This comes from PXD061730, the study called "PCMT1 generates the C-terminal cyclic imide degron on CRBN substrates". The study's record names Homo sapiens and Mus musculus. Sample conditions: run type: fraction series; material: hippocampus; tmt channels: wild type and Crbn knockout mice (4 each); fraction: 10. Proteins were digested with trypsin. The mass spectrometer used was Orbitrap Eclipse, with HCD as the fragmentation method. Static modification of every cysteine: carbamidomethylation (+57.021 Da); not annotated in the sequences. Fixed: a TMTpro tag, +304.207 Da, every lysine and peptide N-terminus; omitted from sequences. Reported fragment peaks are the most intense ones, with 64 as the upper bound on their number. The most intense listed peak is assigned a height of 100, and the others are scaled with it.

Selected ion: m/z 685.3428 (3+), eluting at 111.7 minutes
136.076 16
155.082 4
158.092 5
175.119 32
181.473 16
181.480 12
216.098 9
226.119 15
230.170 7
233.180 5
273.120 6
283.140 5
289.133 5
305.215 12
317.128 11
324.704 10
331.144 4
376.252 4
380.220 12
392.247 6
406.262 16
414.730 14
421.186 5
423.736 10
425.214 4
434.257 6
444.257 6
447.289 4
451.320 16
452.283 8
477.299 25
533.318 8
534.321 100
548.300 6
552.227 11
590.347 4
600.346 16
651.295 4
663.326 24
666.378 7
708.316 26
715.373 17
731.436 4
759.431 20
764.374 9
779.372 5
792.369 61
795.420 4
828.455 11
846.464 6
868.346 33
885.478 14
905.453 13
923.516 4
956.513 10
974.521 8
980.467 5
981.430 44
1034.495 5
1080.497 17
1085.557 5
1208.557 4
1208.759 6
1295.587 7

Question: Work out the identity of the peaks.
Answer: 175.119 [y1], 421.186 [y3], 552.227 [y4], 651.295 [y5], 708.316 [y6], 868.346 [y7], 981.430 [y8], 1080.497 [y9], 1208.557 [y10], 1295.587 [y11], 406.262 [b1], 477.299 [b2], 534.321 [b3], 759.431 [b5], 846.464 [b6], 974.521 [b7], 158.092 [y1-NH3], 273.120 [y2-NH3], 828.455 [b6-H2O], 956.513 [b7-H2O], 731.436 [a5], 155.082 [internal GP], 216.098 [internal QS], 226.119 [internal PQ], 283.140 [internal GPQ], 317.128 [internal CGV], 331.144 [internal LCG], 305.215 [cleaved tag]

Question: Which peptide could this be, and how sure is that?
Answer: TAGPQSQVLCGVMMDR (high)

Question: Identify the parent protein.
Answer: Alpha-adducin (Add1, Q9QYC0, Mus musculus), residues 516 to 531.

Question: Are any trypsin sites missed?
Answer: No, none.